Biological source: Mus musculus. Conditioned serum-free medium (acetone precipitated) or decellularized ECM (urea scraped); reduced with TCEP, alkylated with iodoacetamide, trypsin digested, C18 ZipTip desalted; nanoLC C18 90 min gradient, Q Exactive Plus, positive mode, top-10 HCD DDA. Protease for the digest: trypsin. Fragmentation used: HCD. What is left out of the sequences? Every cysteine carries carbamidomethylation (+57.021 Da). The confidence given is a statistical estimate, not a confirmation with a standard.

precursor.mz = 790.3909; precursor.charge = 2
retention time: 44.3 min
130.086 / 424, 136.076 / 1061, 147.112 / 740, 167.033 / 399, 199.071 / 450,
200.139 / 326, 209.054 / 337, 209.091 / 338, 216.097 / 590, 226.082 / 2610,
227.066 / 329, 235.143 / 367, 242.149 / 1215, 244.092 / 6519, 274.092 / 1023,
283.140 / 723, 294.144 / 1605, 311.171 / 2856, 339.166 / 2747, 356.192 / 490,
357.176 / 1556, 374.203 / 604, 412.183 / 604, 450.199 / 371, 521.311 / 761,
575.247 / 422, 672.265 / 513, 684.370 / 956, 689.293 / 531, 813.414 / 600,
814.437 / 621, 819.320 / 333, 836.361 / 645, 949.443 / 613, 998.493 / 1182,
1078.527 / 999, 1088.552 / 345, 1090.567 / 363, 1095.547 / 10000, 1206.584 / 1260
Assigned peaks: 147.112 is y1; 521.311 is y4; 684.370 is y5; 813.414 is y6; 998.493 is y8; 1095.547 is y9; 244.092 is b2; 357.176 is b3; 130.086 is y1-NH3; 1078.527 is y9-NH3; 1206.584 is y10-NH3; 226.082 is b2-H2O; 227.066 is b2-NH3; 339.166 is b3-H2O; 216.097 is a2; 242.149 is internal IQ; 283.140 is internal QPG; 356.192 is internal NIQ; 412.183 is internal PGQE; 575.247 is internal PGQEY; 689.293 is internal PGQEYN; 136.076 is imm Y
Top candidate: ENIQPGQEYNFLK
How sure: very high, 99%
Mass error: -0.4 ppm; Share of listed intensity explained: 75%; Neutral mass: 1578.767 Da; Order not shown by the fragments: E1-N2, G6-Q7, N10-L12